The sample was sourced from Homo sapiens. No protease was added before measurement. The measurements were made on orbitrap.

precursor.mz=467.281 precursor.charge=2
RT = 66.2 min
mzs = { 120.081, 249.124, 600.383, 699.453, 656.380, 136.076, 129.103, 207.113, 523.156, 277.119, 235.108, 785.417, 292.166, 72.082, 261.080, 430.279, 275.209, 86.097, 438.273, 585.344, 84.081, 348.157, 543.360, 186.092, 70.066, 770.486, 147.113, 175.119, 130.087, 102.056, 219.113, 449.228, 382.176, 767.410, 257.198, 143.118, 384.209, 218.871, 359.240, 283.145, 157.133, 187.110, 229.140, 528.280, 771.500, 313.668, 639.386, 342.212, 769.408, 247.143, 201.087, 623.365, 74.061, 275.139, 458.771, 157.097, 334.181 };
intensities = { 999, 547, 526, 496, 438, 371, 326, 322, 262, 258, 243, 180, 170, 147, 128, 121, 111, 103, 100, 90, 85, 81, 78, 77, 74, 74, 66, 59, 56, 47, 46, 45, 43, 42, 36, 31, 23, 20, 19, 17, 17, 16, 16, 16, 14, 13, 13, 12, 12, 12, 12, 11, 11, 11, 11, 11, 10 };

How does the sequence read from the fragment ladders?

In neutral form, the 2+ precursor at m/z 467.281 has a mass of 932.547 Da.

y series | from C-terminus | start H2O + H+ (19.018):
y1 175.119: +156.101 = R
y3 359.240: +184.121 = a gap (could be A + L/I, in either order)
y4 430.279: +71.039 = A
y5 543.360: +113.081 = L/I
y6 600.383: +57.023 = G
y7 699.453: +99.070 = V
y8 770.486: +71.033 = A
Subtracting the last y ion from MH+: 163.07 = Y

b ions read from the N-terminal end; the starting point is a proton (1.007):
b2 235.108: +234.101 = a gap (could be A + Y, or F + S, or H + P, in either order)
b3 334.181: +99.073 = V

So far the sequence reads YAVGLA[gap 184.121]R, with masses in place of the unread parts. L is written for L/I.

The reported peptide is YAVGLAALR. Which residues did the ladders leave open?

AL accounts for the 184.121 gap (calc. 184.121).
The whole peptide comes to 932.544 Da, against 932.547 measured.

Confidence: 99%
Peak assignments:
72.082 imm(V)
86.097 imm(L/I)
136.076 imm(Y)
175.119 y1
207.113 a2
235.108 b2
334.181 b3
342.212 y3-NH3
359.240 y3
430.279 y4
458.771 prec-NH3²⁺
543.360 y5
600.383 y6
699.453 y7
770.486 y8